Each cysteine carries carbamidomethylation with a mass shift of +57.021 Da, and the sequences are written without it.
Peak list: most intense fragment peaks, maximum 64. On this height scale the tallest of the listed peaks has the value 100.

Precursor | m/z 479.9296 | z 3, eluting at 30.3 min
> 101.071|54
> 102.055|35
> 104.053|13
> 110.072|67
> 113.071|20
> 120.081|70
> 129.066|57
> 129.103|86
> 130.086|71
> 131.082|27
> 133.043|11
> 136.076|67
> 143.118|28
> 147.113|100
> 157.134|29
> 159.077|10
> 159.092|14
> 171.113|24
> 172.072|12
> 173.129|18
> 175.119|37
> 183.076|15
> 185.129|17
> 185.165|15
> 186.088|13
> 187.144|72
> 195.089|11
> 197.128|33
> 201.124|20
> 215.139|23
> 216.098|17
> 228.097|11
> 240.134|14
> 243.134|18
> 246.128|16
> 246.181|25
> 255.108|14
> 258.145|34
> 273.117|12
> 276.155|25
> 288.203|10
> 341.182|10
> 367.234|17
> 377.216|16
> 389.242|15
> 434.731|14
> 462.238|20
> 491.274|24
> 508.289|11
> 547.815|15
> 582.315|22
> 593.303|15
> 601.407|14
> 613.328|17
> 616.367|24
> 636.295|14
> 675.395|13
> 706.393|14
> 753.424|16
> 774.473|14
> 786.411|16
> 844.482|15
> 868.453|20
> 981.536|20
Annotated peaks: a2 = 101.071, E immonium = 102.055, H immonium = 110.072, b2 = 129.066, y1-H2O = 129.103, y1-NH3 = 130.086, y1 = 147.113, y2-H2O = 258.145, y2 = 276.155, y7^2+ = 377.216, y3 = 389.242, y8^2+ = 434.731, y9^2+ = 491.274, y10^2+ = 547.815, y6 = 616.367, y7 = 753.424, y8 = 868.453, y9 = 981.536
Possible peptides:
1. AGNTLLDHGAVIEK	0.99
Molecular formula: C62H104N18O21
Theoretical neutral mass: 1436.7623 Da
Precursor error: +3.2 ppm
Explained intensity: 42%
Precursor neutral mass: 1436.767 Da

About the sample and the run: Protein digestion was performed with trypsin. Precursors were fragmented using HCD.